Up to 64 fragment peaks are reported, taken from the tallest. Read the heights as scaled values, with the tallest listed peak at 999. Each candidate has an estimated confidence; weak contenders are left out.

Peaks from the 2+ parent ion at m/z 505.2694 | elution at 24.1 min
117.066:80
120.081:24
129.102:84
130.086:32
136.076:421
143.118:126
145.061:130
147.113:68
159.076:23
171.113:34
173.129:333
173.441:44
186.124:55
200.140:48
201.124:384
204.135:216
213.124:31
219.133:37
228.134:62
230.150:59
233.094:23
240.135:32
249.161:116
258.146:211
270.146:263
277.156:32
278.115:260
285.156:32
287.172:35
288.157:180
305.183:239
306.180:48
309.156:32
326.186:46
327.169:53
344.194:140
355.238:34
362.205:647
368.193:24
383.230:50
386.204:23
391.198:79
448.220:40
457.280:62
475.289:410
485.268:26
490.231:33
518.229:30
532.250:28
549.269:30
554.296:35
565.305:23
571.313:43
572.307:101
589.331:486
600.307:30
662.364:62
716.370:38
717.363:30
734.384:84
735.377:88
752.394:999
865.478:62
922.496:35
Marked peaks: 117.066: a2; 129.102: y1-H2O; 130.086: y1-NH3; 136.076: imm. Y; 143.118: internal-GI-CO; 145.061: b2; 147.113: y1; 159.076: internal-GT; 171.113: internal-GI; 186.124: y2-H2O; 200.140: internal-NI-CO; 204.135: y2; 228.134: internal-NI; 230.150: a3; 240.135: b3-H2O; 249.161: internal-IY-CO; 258.146: b3; 277.156: internal-IY; 278.115: internal-YN; 285.156: internal-NIG; 287.172: y3-H2O; 288.157: y3-NH3; 305.183: y3; 344.194: y4-H2O; 362.205: y4; 386.204: internal-NIGT; 391.198: internal-IYN; 448.220: internal-GIYN; 457.280: y5-H2O; 475.289: y5; 518.229: b5-NH3; 572.307: y6-NH3; 589.331: y6; 734.384: y7-H2O; 752.394: y7; 865.478: y8; 922.496: y9
Leading candidate: SGIYNIGTGK
Estimated probability: 0.99
Other candidates: none close
Chemical formula: C44H72N12O15
Calculated monoisotopic mass: 1008.5240 Da
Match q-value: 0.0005
From protein: ADP-L-glycero-D-manno-heptose-6-epimerase (hldD, Q8RIA5)
Protein's organism: Fusobacterium nucleatum
Measured neutral mass: 1008.524 Da
Order not fixed by the main ion series: none

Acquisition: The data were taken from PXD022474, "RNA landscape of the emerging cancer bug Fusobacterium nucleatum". The sample derives from Fusobacterium nucleatum subsp. nucleatum ATCC 23726. Conditions of this sample: strain: ATCC 23726. Digestion of the proteins employed trypsin. Data were collected with HCD fragmentation on Orbitrap Fusion.